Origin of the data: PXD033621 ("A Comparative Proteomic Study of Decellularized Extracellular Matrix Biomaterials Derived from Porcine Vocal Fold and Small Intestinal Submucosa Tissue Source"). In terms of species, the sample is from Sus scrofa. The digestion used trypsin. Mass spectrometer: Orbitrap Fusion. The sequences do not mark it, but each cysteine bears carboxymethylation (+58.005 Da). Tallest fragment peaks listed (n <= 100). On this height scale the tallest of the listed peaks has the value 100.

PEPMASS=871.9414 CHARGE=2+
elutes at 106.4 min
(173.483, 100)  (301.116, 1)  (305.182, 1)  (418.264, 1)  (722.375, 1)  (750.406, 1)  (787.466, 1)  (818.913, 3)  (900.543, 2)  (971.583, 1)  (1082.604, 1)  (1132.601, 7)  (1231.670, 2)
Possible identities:
- DQGPNVCALQQILGTK (high)
Modified residues: only the fixed ones
Elemental formula: C73H123N21O26S
Theoretical neutral mass: 1741.8669 Da
Mass error: +0.8 ppm
Backbone bonds with an ion: 9 of 15
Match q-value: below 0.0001
Observed mass: 1741.868 Da
Order not fixed by the main ion series: D1-Q2, P4-N5, Q10-I12, G14-K16
Peaks accounted for: 301.116 b3+ | 305.182 y3+ | 418.264 y4+ | 750.406 y14++ | 787.466 y7+ | 900.543 y8+ | 971.583 y9+ | 1132.601 y10+ | 1231.670 y11+